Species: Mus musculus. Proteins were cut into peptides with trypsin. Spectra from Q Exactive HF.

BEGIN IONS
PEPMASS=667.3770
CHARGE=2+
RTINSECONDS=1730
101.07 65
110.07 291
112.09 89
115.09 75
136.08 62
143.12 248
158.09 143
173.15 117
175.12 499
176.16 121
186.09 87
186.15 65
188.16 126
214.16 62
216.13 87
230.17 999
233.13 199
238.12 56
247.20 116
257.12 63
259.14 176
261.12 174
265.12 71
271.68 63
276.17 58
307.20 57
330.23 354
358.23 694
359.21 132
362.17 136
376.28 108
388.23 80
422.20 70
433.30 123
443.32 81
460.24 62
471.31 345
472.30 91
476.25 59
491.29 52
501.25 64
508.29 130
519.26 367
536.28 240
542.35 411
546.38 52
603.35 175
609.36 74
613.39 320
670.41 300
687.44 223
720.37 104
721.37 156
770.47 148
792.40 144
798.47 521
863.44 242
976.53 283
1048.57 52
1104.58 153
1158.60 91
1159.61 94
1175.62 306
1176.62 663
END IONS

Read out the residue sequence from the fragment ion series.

For precursor m/z 667.3770 and charge 2+: neutral mass 1332.739 Da.

y series (read from the C-terminus; start 19.018, water plus a proton):
y1 175.12: +156.10 = R
y2 276.17: +101.05 = T
y4 536.28: +260.11 = a gap, perhaps L/I + M(+15.99), or P + Y
y6 721.37: +185.09 = a gap, perhaps A + N, or G + Q
y7 792.40: +71.03 = A
y8 863.44: +71.04 = A
y9 976.53: +113.09 = L/I
Delta mass, final y ion to intact peptide (MH+): 357.22 = Q with the terminal +229.16

Stepping through the b ions from the N-terminus, beginning from a proton (1.007):
b1 358.23: +357.22 = Q with the terminal +229.16
b2 471.31: +113.08 = L/I
b3 542.35: +71.04 = A
b4 613.39: +71.04 = A
b5 670.41: +57.02 = G
b6 798.47: +128.06 = Q

These steps get as far as [TMT6plex]-QLAAGQ[260.11 Da]TR, leaving the gaps open. Leu and Ile weigh the same, so both are written L.

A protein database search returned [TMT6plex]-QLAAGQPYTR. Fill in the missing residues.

PY weighs 260.116, for the gap of 260.11.
Whole peptide: calculated 1332.735 Da, measured 1332.739.

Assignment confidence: 0.99
Peak annotations: 175.12 (y1+ +R); 276.17 (y2+ +T); 536.28 (y4+ +PY); 721.37 (y6+ +GQ); 792.40 (y7+ +A); 863.44 (y8+ +A); 976.53 (y9+ +L); 358.23 (b1+ +[TMT6plex]-Q); 471.31 (b2+ +L); 542.35 (b3+ +A); 613.39 (b4+ +A); 670.41 (b5+ +G); 798.47 (b6+ +Q); 158.09 (y1-NH3+); 259.14 (y2-NH3+); 422.20 (y3-NH3+); 519.26 (y4-NH3+); 330.23 (a1+); 443.32 (a2+); 770.47 (a6+); 186.09 (internal-GQ); 233.13 (internal-PY-CO); 257.12 (internal-AGQ); 261.12 (internal-PY); 265.12 (internal-YT); 362.17 (internal-PYT); 101.07 (imm Q); 112.09 (imm R-NH3); 136.08 (imm Y); 230.17 (tag ion)